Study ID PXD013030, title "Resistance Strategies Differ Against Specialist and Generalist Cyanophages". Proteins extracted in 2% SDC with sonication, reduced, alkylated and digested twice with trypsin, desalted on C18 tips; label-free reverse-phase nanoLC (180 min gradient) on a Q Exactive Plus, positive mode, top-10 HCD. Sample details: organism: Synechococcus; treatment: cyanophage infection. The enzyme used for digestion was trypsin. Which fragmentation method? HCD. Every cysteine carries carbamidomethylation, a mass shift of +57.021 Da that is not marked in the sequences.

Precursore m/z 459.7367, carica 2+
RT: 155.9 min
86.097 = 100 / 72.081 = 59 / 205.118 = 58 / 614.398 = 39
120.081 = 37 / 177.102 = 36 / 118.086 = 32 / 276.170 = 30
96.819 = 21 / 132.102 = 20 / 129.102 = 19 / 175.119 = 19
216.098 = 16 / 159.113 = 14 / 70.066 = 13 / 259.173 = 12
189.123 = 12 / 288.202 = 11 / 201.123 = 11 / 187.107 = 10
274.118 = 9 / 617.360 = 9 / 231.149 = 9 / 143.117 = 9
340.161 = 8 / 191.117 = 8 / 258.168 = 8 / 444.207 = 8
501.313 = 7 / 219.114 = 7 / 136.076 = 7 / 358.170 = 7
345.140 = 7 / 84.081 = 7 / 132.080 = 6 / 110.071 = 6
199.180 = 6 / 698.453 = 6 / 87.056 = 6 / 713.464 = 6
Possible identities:
#1 DWLTDIR [90%]
Calculated mass: 917.4607 Da
Intensity explained: 21%
Cleavages seen: 3 of 6
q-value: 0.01
Peak annotations:
- immonium L/I, 86.097
- y(1), 175.119
- a(2), 274.118
- y(2), 288.202
- y(5), 617.360